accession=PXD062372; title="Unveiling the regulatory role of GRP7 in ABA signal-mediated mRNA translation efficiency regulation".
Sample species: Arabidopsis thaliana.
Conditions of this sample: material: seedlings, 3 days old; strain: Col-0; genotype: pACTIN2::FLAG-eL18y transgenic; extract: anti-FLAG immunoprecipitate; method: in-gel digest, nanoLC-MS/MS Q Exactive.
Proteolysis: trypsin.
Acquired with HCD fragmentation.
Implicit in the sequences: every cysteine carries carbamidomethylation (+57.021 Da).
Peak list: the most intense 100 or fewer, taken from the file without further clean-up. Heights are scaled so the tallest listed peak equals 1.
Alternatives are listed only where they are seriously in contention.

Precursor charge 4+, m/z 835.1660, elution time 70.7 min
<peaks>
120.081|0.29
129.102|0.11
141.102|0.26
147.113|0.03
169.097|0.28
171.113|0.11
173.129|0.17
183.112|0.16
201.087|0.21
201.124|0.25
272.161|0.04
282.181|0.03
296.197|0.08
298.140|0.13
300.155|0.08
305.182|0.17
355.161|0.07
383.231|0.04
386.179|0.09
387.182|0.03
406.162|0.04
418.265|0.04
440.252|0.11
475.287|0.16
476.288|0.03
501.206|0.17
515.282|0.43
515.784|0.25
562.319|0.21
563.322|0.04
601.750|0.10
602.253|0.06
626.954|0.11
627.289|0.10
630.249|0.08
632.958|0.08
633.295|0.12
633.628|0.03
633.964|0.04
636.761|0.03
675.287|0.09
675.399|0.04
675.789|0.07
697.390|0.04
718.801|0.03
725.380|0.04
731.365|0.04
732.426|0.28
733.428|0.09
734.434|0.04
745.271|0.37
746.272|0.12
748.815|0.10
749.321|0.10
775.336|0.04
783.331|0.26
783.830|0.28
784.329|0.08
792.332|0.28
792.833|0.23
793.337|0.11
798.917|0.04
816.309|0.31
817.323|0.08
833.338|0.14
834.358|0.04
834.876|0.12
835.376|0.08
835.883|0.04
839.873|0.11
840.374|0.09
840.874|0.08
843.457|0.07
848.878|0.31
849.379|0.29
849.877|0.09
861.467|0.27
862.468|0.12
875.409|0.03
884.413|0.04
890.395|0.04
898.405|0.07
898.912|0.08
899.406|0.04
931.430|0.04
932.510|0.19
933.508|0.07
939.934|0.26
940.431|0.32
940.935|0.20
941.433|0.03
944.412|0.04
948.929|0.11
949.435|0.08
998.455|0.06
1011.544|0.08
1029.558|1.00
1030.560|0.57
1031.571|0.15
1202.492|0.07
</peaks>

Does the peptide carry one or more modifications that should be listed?
No modifications to list.

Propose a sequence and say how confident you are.
RNDDEDAKEEFFSLVTVAEIPAEGLSGLGTK [high]

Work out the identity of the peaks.
120.08	imm. F
129.10	y1-H2O
141.10	int. PA-CO
147.11	y1
169.10	int. PA
171.11	int. VA
201.09	int. AE
201.12	y4-NH3++
272.16	int. TVA
282.18	int. IPA
298.14	int. PAE
300.16	int. VAE
305.18	y3
355.16	int. PAEG
386.18	b3
387.18	b3 isotope
406.16	int. EEF
418.27	y4
475.29	y5
476.29	y5 isotope
501.21	b4
515.28	y11++
515.78	y11++ isotope
562.32	y6
563.32	y6 isotope
601.75	b10++
602.25	a5
630.25	b5
632.96	b16+++
633.30	b16+++ isotope
633.63	b16+++ 2nd isotope
633.96	b16+++ 3rd isotope
675.29	b11++
675.40	y7
675.79	b11++ isotope
732.43	y8
733.43	y8 isotope
734.43	y8 2nd isotope
745.27	b6
746.27	b6 isotope
748.82	b12++
749.32	b12++ isotope
783.33	b13-H2O++
783.83	b13-H2O++ isotope
784.33	b13-H2O++ 2nd isotope
792.33	b13++
792.83	b13++ isotope
793.34	b13++ 2nd isotope
816.31	b7
839.87	b14-H2O++
840.37	b14-H2O++ isotope
840.87	b14-H2O++ 2nd isotope
843.46	y9-H2O
848.88	b14++
849.38	b14++ isotope
849.88	b14++ 2nd isotope
861.47	y9
862.47	y9 isotope
898.41	b15++
898.91	b15++ isotope
899.41	b15++ 2nd isotope
932.51	y10
933.51	y10 isotope
939.93	b16-H2O++
940.43	b16-NH3++
940.94	b16-NH3++ isotope
941.43	b16-NH3++ 2nd isotope
944.41	b8
948.93	b16++
949.44	b16++ isotope
1011.54	y11-H2O
1029.56	y11
1030.56	y11 isotope
1031.57	y11 2nd isotope
1202.49	b10

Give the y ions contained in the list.
y1, y3, y4, y5, y6, y7, y8, y9, y10 and y11.

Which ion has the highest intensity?
Peak at m/z 1029.558, assigned y11: the last 11 residues (PAEGLSGLGTK), charge 1+.